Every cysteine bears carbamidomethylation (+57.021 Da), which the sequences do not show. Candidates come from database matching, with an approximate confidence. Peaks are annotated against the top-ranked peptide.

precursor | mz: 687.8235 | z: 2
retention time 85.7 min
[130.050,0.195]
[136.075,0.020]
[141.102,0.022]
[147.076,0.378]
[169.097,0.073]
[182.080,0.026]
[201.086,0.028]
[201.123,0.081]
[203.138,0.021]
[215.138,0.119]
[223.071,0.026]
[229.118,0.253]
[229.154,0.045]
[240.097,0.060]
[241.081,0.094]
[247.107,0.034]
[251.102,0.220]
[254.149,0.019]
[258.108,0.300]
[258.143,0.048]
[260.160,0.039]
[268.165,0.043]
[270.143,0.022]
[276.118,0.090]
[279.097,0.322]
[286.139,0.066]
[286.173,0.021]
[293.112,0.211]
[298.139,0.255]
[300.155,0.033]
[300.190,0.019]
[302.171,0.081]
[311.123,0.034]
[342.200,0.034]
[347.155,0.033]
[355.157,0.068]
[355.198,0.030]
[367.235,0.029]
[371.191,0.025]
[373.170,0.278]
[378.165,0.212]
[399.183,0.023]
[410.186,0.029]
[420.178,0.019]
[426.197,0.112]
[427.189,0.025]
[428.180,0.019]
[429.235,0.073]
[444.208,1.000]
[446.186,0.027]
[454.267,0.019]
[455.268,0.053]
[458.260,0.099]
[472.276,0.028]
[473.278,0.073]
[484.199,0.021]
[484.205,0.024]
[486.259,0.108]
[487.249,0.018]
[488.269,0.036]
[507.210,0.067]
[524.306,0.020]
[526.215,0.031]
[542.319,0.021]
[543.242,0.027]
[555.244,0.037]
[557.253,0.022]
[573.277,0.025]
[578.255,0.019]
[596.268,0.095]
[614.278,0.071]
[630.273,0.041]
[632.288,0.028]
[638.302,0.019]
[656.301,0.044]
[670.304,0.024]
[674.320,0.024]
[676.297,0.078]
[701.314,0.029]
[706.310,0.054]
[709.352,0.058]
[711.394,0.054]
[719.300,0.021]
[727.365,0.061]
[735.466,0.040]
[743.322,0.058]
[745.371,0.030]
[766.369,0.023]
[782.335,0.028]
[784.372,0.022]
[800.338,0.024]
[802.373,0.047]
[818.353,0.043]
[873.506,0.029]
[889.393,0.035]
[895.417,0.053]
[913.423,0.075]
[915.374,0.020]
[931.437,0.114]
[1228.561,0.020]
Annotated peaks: 147.076 (y1+); 276.118 (y2+); 347.155 (y3+); 444.208 (y4+); 630.273 (y6+); 701.314 (y7+); 889.393 (y9+); 258.143 (b3+); 373.170 (b4+); 486.259 (b5+); 573.277 (b6+); 745.371 (b8+); 931.437 (b10+); 1228.561 (b13+); 130.050 (y1-NH3+); 258.108 (y2-H2O+); 426.197 (y4-H2O+); 427.189 (y4-NH3+); 555.244 (y5-H2O+); 355.157 (b4-H2O+); 727.365 (b8-H2O+); 784.372 (b9-H2O+); 913.423 (b10-H2O+); 458.260 (a5+); 141.102 (internal-PA-CO); 169.097 (internal-PA); 201.086 (internal-AE); 201.123 (internal-IS); 229.118 (internal-ID); 286.139 (internal-GID); 298.139 (internal-EPA); 302.171 (internal-IST); 342.200 (internal-IDI); 429.235 (internal-IDIS)
Top candidate: SGIDISTAGEPAEQ (99%)
Calculated monoisotopic mass: 1373.6311 Da
Cleavages seen: 10 of 13

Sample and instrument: The specimen is from Schaalia odontolytica. Cells grown 24 h in BHI; SDS boiling, freeze-thaw and washes to purify cell walls; mutanolysin release of cell wall proteins; FASP trypsin digestion; C18 cleanup; nanoLC-MS/MS on Orbitrap Fusion. Conditions of this sample: material: cell wall; medium: brain heart infusion (BHI) broth; time: 24 h growth; extract: mutanolysin-released cell wall proteins. Peptides were generated by digestion with trypsin. The spectra were recorded on Orbitrap Fusion.